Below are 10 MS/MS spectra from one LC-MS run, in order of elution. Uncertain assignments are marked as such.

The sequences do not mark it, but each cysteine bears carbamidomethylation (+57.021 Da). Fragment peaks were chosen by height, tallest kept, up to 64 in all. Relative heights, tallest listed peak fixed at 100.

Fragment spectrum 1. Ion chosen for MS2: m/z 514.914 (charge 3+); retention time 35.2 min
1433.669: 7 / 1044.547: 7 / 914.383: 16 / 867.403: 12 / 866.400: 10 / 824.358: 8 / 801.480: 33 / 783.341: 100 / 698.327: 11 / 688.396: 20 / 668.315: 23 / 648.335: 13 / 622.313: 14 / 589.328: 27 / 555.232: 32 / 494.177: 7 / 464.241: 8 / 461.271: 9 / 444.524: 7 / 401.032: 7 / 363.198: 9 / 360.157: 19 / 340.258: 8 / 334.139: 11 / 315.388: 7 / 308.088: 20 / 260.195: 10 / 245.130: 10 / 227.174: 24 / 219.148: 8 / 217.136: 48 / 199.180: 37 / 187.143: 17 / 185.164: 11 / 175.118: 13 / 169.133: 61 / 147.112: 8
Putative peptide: FDRFEEACEVLK (90%)
Explained intensity: 7%; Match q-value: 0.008
Ions assigned: 648.335 = y5+, 698.327 = y11++, 260.195 = y2+, 824.358 = b6+, 147.112 = y1+
Another precursor seems to contribute: ADFVGAIDQGTTSTR, charge 3, m/z 513.59; its peaks: 175.118 = y1+, 334.139 = b3+, 363.198 = y3+, 464.241 = y4+, 622.313 = y6+

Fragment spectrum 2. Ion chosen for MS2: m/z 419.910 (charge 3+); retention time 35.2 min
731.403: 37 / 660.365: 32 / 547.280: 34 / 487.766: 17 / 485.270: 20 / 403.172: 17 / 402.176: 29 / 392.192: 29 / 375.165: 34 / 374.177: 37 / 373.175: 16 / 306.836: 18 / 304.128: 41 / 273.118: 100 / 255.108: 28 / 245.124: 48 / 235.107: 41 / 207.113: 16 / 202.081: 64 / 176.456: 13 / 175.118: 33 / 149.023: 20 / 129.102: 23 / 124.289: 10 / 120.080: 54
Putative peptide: LGLDKALGSIDR (90%)
Explained intensity: 31%; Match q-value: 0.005
Ions assigned: 273.118 = y2-NH3+, 731.403 = y7+, 547.280 = y5+, 175.118 = y1+, 660.365 = y6+, 487.766 = y9++

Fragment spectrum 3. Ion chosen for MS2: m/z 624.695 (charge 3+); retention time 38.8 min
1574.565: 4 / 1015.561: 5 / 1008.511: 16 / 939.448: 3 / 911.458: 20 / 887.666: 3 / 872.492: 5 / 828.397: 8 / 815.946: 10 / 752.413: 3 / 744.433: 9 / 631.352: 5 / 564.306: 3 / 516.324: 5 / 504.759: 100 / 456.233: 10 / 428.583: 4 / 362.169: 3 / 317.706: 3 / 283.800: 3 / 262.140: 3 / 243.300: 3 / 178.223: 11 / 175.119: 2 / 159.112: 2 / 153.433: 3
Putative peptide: KLAGWSITGTIIDKNVR (90%)
Explained intensity: 17%; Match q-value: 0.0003
Ions assigned: 815.946 = y15++, 744.433 = y6+, 1015.561 = b10+, 631.352 = y5+, 516.324 = y4+, 872.492 = y16++, 175.119 = y1+

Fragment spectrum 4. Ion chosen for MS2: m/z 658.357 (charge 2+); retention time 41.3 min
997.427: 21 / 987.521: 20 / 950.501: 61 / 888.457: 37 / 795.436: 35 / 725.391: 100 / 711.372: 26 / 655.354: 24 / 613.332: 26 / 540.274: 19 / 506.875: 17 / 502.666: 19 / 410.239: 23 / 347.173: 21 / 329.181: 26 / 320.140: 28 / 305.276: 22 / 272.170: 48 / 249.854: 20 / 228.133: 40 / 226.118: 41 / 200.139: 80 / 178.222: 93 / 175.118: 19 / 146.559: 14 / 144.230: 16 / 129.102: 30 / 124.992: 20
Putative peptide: NITVLAM(ox)DAVPR (90%)
Explained intensity: 36%; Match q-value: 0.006
Ions assigned: 200.139 = a2+, 272.170 = y2+, 228.133 = b2+, 888.457 = y8+, 711.372 = y7-CH4SO+, 329.181 = b3+, 410.239 = b4-H2O+, 987.521 = y9+, 175.118 = y1+, 540.274 = y5-NH3+

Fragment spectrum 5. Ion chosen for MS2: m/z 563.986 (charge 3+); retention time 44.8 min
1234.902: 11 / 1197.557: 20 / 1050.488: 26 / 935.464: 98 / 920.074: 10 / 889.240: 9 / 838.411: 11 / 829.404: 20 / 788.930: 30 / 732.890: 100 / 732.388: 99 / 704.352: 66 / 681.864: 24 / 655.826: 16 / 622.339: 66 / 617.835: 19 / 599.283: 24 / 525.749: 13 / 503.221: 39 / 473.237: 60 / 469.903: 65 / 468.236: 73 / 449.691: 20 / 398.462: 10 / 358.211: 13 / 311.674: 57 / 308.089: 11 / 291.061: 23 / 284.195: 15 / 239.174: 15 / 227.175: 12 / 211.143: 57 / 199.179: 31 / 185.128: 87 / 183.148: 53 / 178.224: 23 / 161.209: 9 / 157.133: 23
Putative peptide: LLTQAVRAEYWLAR (90%)
Explained intensity: 23%; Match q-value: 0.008
Ions assigned: 732.890 = y12++ M+1, 732.388 = y12++, 199.179 = a2+, 788.930 = y13++, 681.864 = y11++, 617.835 = y10++, 227.175 = b2+
Another precursor seems to contribute: IAVPLFDPSEPGHVGR, charge 3, m/z 564.30; its peaks: 185.128 = b2+, 284.195 = b3+, 622.339 = y6+, 838.411 = y8+, 935.464 = y9+, 1050.488 = y10+, 1197.557 = y11+

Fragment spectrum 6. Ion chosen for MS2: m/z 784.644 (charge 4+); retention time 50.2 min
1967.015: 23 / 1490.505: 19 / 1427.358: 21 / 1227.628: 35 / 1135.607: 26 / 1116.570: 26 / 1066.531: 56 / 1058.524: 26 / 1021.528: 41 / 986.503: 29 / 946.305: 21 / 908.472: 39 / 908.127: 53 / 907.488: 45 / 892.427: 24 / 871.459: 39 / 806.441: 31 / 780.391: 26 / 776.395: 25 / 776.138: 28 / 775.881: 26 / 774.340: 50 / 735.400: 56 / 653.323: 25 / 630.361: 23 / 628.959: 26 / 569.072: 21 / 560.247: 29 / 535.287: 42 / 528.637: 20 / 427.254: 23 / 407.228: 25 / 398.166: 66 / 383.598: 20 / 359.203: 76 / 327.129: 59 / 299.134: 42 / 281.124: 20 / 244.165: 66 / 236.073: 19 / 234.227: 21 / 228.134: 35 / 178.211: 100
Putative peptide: QGSAAYVDLVCLNDKHMVLNTASIGAYPK (90%)
Explained intensity: 48%; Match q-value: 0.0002
Ions assigned: 359.203 = y7-H2O++, 398.166 = b5-NH3+, 244.165 = y2+, 327.129 = b4-NH3+, 735.400 = y7+, 1066.531 = y19++, 774.340 = b8-H2O+, 907.488 = y9+, 535.287 = y5+, 1021.528 = y10+, 228.134 = int. LN, 806.441 = y8+, 560.247 = b6-H2O+, 780.391 = parent-NH3++++, 407.228 = y3+, 427.254 = int. VDLV

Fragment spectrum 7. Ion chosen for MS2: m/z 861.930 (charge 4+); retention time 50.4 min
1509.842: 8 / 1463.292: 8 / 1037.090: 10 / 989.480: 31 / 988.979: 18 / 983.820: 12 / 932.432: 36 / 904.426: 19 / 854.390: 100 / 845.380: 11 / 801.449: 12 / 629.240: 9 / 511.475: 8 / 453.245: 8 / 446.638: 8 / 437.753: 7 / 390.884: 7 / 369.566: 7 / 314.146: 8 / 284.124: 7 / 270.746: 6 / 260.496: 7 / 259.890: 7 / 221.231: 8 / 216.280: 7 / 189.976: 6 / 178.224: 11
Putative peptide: GAINAAWDKLGGSAGVLGVPADDETYDGDVVRQK (60%)
Ions assigned: 854.390 = y15++, 932.432 = y17++, 989.480 = y18++ M+1, 988.979 = y18++, 801.449 = y7+, 845.380 = y15-H2O++, 629.240 = int. PADDET, 284.124 = int. PAD

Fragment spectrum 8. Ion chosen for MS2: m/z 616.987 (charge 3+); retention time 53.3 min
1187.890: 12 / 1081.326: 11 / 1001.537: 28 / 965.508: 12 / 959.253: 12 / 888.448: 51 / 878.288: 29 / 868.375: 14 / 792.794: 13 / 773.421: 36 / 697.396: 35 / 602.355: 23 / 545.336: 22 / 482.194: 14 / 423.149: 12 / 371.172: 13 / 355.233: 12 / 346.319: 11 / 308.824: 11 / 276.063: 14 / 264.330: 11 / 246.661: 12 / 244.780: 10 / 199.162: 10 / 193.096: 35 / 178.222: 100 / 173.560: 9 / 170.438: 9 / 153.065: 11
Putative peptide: GYDSAGIALIDGNGGLTVR (90%)
Explained intensity: 37%; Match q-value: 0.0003
Ions assigned: 888.448 = y9+, 773.421 = y8+, 193.096 = a2+, 1001.537 = y10+, 602.355 = y6+, 545.336 = y5+, 423.149 = b4+, 355.233 = int. GIAL

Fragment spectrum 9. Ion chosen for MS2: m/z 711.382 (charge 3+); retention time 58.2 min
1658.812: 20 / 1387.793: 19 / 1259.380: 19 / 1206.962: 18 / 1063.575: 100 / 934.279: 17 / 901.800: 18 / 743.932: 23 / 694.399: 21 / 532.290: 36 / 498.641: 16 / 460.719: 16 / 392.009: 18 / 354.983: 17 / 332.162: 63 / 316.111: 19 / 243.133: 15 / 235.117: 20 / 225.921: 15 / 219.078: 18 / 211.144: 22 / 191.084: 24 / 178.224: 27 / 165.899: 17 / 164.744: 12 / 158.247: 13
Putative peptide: M(ox)AIEADVPIIPHIVWGAQR (60%)
Ions assigned: 1063.575 = y9+, 332.162 = b3+, 532.290 = y9++, 191.084 = a2+, 316.111 = int. EAD, 219.078 = b2+

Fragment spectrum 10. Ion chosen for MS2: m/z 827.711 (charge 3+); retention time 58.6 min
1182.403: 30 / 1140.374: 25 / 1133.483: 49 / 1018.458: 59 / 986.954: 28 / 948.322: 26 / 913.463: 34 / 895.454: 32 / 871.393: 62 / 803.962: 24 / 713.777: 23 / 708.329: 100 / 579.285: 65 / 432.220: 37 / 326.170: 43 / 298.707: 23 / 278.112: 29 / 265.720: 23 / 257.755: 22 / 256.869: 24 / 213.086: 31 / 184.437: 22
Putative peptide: TSAQSPDLLYNGTDFYEFGAER (90%)
Explained intensity: 67%; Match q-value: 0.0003
Ions assigned: 708.329 = y6+, 579.285 = y5+, 871.393 = y7+, 1018.458 = y8+, 1133.483 = y9+, 326.170 = int. PDL, 432.220 = y4+, 913.463 = b9+, 895.454 = b9-H2O+, 213.086 = int. PD, 278.112 = int. YN

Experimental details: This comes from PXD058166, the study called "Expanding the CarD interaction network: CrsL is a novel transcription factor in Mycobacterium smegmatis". Source organism: Mycolicibacterium smegmatis. The digesting enzyme was trypsin. Instrument: Orbitrap Fusion Lumos, HCD.